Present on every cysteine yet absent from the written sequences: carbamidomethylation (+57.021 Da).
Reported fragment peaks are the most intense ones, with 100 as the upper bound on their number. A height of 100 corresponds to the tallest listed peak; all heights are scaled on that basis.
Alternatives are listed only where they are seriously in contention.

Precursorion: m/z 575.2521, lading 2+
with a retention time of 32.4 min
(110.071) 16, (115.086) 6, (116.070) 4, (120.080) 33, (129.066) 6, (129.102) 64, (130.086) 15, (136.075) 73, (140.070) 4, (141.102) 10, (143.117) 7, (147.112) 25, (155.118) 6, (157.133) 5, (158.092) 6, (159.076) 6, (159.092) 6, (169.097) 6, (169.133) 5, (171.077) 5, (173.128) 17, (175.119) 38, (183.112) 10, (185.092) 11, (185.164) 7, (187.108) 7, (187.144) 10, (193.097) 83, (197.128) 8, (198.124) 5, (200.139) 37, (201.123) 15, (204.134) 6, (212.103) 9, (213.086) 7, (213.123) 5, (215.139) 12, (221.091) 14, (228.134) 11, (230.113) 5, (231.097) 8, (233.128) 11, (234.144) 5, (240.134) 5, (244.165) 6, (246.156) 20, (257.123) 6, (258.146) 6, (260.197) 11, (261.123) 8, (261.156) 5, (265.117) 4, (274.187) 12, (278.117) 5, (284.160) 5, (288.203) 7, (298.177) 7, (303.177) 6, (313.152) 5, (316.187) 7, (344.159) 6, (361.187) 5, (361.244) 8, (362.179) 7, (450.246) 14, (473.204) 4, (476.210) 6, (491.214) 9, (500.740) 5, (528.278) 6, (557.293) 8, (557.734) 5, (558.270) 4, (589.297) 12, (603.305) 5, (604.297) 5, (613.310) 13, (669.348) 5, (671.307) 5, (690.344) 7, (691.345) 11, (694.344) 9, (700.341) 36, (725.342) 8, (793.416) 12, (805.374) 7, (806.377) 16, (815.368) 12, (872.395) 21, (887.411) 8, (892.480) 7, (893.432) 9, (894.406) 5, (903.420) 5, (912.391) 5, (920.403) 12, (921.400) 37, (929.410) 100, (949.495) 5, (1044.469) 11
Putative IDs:
1. GYGGDSYFQR (99%)
Backbone bonds with an ion: 8 of 9
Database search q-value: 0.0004
Measured neutral mass: 1148.490 Da
Stretches of unproven order: G1-Y2
Labelled peaks:
* 120.080 = Imm-F
* 136.075 = Imm-Y
* 158.092 = y1-NH3
* 175.119 = y1
* 193.097 = a2
* 221.091 = b2
* 278.117 = b3
* 303.177 = y2
* 450.246 = y3
* 613.310 = y4
* 700.341 = y5
* 815.368 = y6
* 872.395 = y7
* 912.391 = y8-NH3
* 929.410 = y8

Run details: The sample: organism: Meandrina meandrites; material: coral nubbin (tissue with skeleton). Proteins were subjected to digestion with trypsin. Measured on Orbitrap Fusion Lumos.